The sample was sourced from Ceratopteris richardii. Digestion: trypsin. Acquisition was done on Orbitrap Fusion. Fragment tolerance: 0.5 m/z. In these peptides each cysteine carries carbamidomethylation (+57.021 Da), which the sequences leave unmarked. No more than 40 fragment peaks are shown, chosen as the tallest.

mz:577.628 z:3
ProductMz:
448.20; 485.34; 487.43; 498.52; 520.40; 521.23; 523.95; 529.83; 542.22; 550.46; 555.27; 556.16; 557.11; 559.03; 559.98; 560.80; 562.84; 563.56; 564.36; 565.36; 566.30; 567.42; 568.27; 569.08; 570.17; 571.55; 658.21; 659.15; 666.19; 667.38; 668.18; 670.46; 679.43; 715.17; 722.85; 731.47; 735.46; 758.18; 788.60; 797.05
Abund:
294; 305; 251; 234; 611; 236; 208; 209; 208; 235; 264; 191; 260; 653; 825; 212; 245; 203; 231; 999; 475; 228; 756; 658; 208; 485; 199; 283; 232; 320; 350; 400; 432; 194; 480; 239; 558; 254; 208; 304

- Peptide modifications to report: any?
  Modifications to report: none.

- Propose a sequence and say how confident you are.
  HMEGFGVHTFTLINK (prob. 0.99)

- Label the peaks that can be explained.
  448.20 = b8(2+), 487.43 = y4 or y8(2+), 565.36 = y10(2+), 659.15 = b6, 667.38 = y12(2+), 679.43 = b12(2+), 735.46 = y6, 758.18 = b7

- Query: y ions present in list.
  y6, y10 and y12.

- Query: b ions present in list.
  b6, b7, b8 and b12.

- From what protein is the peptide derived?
  Catalase (KP509_22G053600, A0A8T2S690), residues 201 to 215.

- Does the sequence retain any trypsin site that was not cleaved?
  It has none.